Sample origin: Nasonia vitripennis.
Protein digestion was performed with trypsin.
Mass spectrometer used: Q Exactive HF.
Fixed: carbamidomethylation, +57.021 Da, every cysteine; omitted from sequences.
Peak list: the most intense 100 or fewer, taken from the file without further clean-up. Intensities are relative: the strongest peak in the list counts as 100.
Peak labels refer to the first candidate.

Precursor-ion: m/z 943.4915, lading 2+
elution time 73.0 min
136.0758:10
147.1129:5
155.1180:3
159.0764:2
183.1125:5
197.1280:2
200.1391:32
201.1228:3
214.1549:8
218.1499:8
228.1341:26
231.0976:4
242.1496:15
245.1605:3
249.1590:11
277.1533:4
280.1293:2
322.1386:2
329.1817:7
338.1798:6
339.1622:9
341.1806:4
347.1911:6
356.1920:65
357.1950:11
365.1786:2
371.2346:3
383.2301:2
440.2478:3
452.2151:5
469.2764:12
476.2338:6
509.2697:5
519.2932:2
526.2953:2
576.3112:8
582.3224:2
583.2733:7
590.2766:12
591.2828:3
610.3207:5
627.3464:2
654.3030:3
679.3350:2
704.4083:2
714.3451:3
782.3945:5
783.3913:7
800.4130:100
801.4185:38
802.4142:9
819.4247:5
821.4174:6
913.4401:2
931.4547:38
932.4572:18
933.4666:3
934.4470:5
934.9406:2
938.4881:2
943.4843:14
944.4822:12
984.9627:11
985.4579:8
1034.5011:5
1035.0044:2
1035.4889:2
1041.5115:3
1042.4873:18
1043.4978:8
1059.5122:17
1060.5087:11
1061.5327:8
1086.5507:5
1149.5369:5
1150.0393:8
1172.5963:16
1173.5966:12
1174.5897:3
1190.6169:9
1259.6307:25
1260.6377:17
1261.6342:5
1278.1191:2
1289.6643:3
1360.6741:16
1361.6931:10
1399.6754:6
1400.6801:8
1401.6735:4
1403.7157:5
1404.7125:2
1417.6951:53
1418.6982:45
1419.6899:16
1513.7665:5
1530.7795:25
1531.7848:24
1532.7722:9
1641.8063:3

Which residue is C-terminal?
Lysine, symbol K.

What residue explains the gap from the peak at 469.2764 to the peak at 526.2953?
Peak-to-peak difference 57.0189; matches glycine (G), residue mass 57.0215.

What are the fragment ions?
- y1 +K, 147.1129
- y2 +A, 218.1499
- y3 +E, 347.1911
- y4 +E, 476.2338
- y5 +N, 590.2766
- y7 +PL, 800.4130
- y8 +M, 931.4547
- y9 +Q, 1059.5122
- y10 +L, 1172.5963
- y11 +S, 1259.6307
- y12 +T, 1360.6741
- y13 +G, 1417.6951
- y14 +L, 1530.7795
- b2 +NL, 228.1341
- b3 +Q, 356.1920
- b4 +L, 469.2764
- b5 +G, 526.2953
- b6 +T, 627.3464
- b10, 1086.5507
- y2-NH3, 201.1228
- y3-H2O, 329.1817
- y7-H2O, 782.3945
- y7-NH3, 783.3913
- y8-H2O, 913.4401
- y9-H2O, 1041.5115
- y9-NH3, 1042.4873
- y13-H2O, 1399.6754
- y13-NH3, 1400.6801
- y14-NH3, 1513.7665
- y15-NH3, 1641.8063
- y15-NH3++, 821.4174
- b3-H2O, 338.1798
- b3-NH3, 339.1622
- b5-NH3, 509.2697
- b6-NH3, 610.3207
- b9-NH3, 938.4881
- a2, 200.1391
- p++, 943.4843
- int(GT), 159.0764
- int(LQ-CO), 214.1549
- int(LQ), 242.1496
- int(PLNEE), 583.2733
- int(PLNEEA), 654.3030
- b3 M+1, 357.1950
- y5 M+1, 591.2828
- y7 M+1, 801.4185
- y8 M+1, 932.4572
- y8 M+2, 933.4666
- y9-NH3 M+1, 1043.4978
- y9 M+1, 1060.5087
- y10 M+1, 1173.5966
- y10 M+2, 1174.5897
- y11 M+1, 1260.6377
- y11 M+2, 1261.6342
- y13-NH3 M+1, 1401.6735
- y13 M+1, 1418.6982
- y13 M+2, 1419.6899
- y14 M+1, 1531.7848

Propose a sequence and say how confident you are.
NLQLGTSLQMPLNEEAK (secure)
Likely co-fragmented peptide: LYTGVTEVTGDEYNVEELDKGPGAFK (3+), giving b2 277.1533, y5 519.2932, y6 576.3112, y7 704.4083, y12 1289.6643, y13 1403.7157